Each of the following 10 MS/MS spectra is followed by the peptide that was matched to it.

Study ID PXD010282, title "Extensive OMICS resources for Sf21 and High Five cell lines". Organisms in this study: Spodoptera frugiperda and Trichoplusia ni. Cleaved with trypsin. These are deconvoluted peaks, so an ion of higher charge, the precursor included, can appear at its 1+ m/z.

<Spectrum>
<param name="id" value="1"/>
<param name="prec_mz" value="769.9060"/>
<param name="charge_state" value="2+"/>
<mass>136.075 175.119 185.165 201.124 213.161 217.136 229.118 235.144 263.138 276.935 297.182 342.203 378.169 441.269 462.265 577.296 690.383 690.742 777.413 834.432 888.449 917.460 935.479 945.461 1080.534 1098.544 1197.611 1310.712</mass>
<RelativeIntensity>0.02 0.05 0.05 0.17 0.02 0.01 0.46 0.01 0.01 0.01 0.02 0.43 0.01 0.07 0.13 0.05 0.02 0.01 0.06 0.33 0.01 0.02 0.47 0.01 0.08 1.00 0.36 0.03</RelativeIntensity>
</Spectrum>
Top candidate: DLLVYTGSIDSTVR
Match confidence: almost certain, 99%
PTMs: none | Protein: Elongator complex protein 2 (LOC113504443, A0A7E5WQA6) | Neutral mass: 1537.797 Da
What each peak is: 136.075: immonium Y; 175.119: y1+; 185.165: int. LV-CO; 201.124: a2+; 213.161: int. LV; 229.118: b2+; 235.144: int. VY-CO; 263.138: int. VY; 342.203: b3+; 441.269: b4+; 462.265: y4+; 577.296: y5+; 690.383: y6+; 777.413: y7+; 834.432: y8+; 917.460: y9-H2O+; 935.479: y9+; 1080.534: y10-H2O+; 1098.544: y10+; 1197.611: y11+; 1310.712: y12+

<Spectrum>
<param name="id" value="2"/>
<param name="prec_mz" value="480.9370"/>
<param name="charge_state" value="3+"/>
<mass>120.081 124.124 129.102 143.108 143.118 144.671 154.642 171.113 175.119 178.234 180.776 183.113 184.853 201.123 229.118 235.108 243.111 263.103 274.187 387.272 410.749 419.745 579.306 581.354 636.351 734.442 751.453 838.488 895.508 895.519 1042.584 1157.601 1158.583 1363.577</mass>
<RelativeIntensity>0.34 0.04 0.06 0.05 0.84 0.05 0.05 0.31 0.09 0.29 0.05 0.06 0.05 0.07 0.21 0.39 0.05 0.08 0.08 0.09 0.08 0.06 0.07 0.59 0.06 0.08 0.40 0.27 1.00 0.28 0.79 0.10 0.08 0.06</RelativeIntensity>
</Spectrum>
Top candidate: AVIDFGSGLGHLVR
Match confidence: almost certain, 99%
PTMs: none | Protein: Protein RRNAD1 isoform X1 (LOC113501765, A0A7E5WDN8) | Neutral mass: 1439.789 Da
What each peak is: 120.081: immonium F; 143.118: a2+; 171.113: b2+; 175.119: y1+; 201.123: int. ID-CO; 229.118: int. ID; 235.108: int. DF-CO; 263.103: int. DF; 274.187: y2+; 387.272: y3+; 410.749: y8-H2O++; 419.745: y8++; 579.306: y11++; 581.354: y5+; 734.442: y7-NH3+; 751.453: y7+; 838.488: y8+; 895.508: y9+; 1042.584: y10+; 1157.601: y11+

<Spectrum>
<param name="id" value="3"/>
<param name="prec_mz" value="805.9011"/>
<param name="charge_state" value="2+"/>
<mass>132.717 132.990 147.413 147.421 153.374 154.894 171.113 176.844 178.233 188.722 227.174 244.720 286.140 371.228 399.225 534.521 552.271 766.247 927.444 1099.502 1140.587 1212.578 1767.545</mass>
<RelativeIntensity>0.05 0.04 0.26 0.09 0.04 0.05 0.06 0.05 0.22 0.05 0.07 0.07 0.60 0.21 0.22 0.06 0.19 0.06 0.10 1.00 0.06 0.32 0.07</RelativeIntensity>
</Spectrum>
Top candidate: IGDLLGDFEVFEEK
Match confidence: highly likely, 90%
PTMs: none | Neutral mass: 1609.788 Da
What each peak is: 171.113: b2+; 227.174: int. LL; 286.140: b3+; 371.228: a4+; 399.225: b4+; 552.271: y4+; 927.444: y7+; 1099.502: y9+; 1212.578: y10+

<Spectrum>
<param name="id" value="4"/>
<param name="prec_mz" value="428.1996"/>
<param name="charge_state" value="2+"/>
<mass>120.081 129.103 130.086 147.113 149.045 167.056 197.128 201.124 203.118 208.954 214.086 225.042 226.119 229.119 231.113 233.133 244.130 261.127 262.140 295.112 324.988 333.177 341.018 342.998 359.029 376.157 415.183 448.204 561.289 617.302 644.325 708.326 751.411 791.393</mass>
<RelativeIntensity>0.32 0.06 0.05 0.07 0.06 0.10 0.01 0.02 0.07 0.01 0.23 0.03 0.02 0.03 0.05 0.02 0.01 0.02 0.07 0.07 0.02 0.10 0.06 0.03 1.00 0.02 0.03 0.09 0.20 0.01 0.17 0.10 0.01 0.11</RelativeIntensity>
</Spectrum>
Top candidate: FM[Oxidation]LDADK
Match confidence: almost certain, 99%
PTMs: oxidation on M2 | Neutral mass: 854.385 Da
What each peak is: 120.081: immonium F; 129.103: y1-H2O+; 130.086: y1-NH3+; 147.113: y1+; 231.113: b2-CH4SO+; 244.130: y2-H2O+; 262.140: y2+; 295.112: b2+; 333.177: y3+; 376.157: int. M[Oxidation]LD; 415.183: int. LDAD; 448.204: y4+; 561.289: y5+; 644.325: y6-CH4SO+; 708.326: y6+

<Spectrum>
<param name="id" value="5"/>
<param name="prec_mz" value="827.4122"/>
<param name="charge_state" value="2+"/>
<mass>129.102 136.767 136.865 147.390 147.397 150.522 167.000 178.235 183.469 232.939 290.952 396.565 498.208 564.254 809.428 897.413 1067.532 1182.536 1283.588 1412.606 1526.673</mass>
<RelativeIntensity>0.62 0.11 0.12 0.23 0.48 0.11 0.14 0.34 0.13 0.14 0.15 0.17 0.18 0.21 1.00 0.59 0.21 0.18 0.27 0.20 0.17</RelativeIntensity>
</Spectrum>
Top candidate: KLETDGIYVAC[Carbamidomethyl]AGEK
Match confidence: highly likely, 90%
PTMs: carbamidomethylation on C11 | Protein: Transducin beta-like protein 3 (LOC113492152, A0A7E5VAH3) | Neutral mass: 1652.810 Da
What each peak is: 129.102: y1-H2O+; 564.254: y5+; 897.413: y8+; 1067.532: y10+; 1182.536: y11+; 1283.588: y12+

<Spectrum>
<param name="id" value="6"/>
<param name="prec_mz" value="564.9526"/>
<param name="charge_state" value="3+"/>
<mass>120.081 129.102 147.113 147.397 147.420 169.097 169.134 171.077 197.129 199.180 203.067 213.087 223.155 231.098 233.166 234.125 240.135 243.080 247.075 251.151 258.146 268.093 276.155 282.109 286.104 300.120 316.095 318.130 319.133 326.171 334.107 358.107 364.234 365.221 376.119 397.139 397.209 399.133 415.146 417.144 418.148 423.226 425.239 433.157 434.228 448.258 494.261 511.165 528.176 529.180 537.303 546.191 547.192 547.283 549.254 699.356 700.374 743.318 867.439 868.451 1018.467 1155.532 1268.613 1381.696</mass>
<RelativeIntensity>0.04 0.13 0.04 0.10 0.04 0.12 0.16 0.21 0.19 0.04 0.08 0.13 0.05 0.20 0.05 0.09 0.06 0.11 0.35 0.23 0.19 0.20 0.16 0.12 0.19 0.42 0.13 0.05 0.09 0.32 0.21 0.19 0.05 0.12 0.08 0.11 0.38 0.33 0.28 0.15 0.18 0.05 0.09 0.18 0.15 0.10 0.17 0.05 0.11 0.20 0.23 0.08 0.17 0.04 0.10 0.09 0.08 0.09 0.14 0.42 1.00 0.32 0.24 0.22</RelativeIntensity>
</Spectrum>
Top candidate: [Gln->pyro-Glu]-QSLILHPDKETGDEK
Match confidence: almost certain, 99%
PTMs: cyclisation to pyroglutamate on the N-terminus | Neutral mass: 1691.836 Da
What each peak is: 129.102: y1-H2O+; 147.113: y1+; 171.077: a2+; 258.146: y2-H2O+; 276.155: y2+; 364.234: int. ILH; 425.239: b4+; 549.254: y5+; 1018.467: y9+; 1155.532: y10+; 1268.613: y11+; 1381.696: y12+

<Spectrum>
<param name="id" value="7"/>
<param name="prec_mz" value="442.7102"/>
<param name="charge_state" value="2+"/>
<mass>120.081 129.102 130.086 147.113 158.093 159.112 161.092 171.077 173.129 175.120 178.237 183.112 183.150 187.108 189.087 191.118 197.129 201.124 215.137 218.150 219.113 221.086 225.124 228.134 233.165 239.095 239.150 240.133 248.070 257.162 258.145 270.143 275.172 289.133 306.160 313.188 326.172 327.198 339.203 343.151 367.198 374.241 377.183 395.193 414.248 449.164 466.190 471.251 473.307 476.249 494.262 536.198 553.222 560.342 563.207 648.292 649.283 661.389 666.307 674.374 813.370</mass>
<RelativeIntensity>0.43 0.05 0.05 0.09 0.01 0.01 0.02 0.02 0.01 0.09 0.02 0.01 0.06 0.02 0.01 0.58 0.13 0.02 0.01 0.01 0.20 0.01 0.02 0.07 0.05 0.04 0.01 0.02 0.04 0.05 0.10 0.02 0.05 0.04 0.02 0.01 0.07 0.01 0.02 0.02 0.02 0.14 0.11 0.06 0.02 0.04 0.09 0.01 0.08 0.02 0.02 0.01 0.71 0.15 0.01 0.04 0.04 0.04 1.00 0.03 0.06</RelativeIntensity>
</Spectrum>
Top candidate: AFLSC[Carbamidomethyl]MR
Match confidence: almost certain, 99%
PTMs: carbamidomethylation on C5 | Neutral mass: 883.406 Da
What each peak is: 120.081: immonium F; 158.093: y1-NH3+; 173.129: int. LS-CO; 175.120: y1+; 183.112: int. LS-H2O; 191.118: a2+; 201.124: int. LS; 219.113: b2+; 248.070: int. SC[Carbamidomethyl]; 289.133: y2-NH3+; 306.160: y2+; 449.164: y3-NH3+; 466.190: y3+; 536.198: y4-NH3+; 553.222: y4+; 648.292: y5-H2O+; 649.283: y5-NH3+; 666.307: y5+; 813.370: y6+

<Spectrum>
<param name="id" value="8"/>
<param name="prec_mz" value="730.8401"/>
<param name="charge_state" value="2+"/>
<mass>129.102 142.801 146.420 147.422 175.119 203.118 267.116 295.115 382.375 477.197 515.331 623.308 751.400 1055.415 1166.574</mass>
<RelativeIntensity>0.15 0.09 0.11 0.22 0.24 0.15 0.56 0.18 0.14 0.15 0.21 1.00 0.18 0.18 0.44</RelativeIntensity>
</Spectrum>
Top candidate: M[Oxidation]FGDGSVKPYTDK
Match confidence: highly likely, 90%
PTMs: oxidation on M1 | Protein: Heme oxygenase (LOC113499275, A0A7E5W4D9) | Neutral mass: 1459.666 Da
What each peak is: 129.102: y1-H2O+; 267.116: a2+; 295.115: b2+; 477.197: int. PYTD; 623.308: y5+; 751.400: y6+; 1166.574: y11+

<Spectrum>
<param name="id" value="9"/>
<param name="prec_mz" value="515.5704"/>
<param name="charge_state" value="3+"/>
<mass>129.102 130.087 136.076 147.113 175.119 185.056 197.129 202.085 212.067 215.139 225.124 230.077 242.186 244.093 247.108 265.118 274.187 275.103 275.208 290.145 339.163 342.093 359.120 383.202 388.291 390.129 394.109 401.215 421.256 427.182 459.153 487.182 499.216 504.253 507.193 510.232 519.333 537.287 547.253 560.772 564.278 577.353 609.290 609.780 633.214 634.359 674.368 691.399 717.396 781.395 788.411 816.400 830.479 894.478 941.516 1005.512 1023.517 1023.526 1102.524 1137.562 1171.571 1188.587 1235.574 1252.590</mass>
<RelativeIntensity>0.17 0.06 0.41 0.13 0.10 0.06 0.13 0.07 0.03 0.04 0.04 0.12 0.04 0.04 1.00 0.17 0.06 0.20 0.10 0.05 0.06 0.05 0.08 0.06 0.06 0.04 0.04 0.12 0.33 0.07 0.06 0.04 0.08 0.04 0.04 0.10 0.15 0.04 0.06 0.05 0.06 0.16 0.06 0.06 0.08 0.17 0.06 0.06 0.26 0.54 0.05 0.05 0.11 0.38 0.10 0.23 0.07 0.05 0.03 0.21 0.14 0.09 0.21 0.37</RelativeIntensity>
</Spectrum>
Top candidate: EYDNEIM[Oxidation]DMLKK
Match confidence: almost certain, 99%
PTMs: oxidation on M7 | Neutral mass: 1543.689 Da
What each peak is: 129.102: y1-H2O+; 130.087: y1-NH3+; 136.076: immonium Y; 147.113: y1+; 230.077: int. DN; 242.186: int. LK; 244.093: int. NE; 265.118: a2+; 275.103: b2-H2O+; 275.208: y2+; 359.120: int. DNE; 388.291: y3+; 390.129: b3-H2O+; 394.109: int. M[Oxidation]DM; 507.193: int. IM[Oxidation]DM; 519.333: y4+; 560.772: y9-NH3++; 633.214: b5-H2O+; 634.359: y5+; 717.396: y6-CH4SO+; 781.395: y6+; 830.479: y7-CH4SO+; 894.478: y7+; 1005.512: y8-H2O+; 1023.517: y8+; 1137.562: y9+; 1188.587: y10-CH4SO+; 1235.574: y10-NH3+; 1252.590: y10+

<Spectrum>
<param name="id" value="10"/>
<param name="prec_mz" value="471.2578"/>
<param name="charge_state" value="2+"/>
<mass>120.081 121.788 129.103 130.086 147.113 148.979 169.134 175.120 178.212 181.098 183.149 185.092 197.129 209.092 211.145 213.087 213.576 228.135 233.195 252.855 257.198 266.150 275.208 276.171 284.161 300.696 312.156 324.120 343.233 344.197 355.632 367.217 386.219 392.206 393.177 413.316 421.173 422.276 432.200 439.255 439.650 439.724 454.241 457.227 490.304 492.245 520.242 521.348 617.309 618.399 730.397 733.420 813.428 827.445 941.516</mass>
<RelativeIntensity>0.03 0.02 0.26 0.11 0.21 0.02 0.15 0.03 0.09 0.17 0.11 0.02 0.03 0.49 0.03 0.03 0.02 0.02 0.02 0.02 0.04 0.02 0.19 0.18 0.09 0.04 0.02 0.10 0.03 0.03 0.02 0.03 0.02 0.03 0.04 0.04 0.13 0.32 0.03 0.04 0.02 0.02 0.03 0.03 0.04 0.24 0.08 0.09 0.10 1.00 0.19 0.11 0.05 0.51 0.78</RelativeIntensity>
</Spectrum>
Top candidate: [Gln->pyro-Glu]-QPDPVFKK
Match confidence: almost certain, 99%
PTMs: cyclisation to pyroglutamate on the N-terminus | Neutral mass: 940.501 Da
What each peak is: 120.081: immonium F; 129.103: y1-H2O+; 130.086: y1-NH3+; 147.113: y1+; 169.134: int. PV-CO; 181.098: a2+; 185.092: int. PD-CO; 197.129: int. PV; 209.092: b2+; 213.087: int. PD; 257.198: y2-H2O+; 275.208: y2+; 276.171: int. FK; 312.156: int. DPV; 324.120: b3+; 344.197: int. PVF; 367.217: y6++; 393.177: a4+; 421.173: b4+; 422.276: y3+; 492.245: a5+; 520.242: b5+; 521.348: y4+; 618.399: y5+; 733.420: y6+; 941.516: precursor+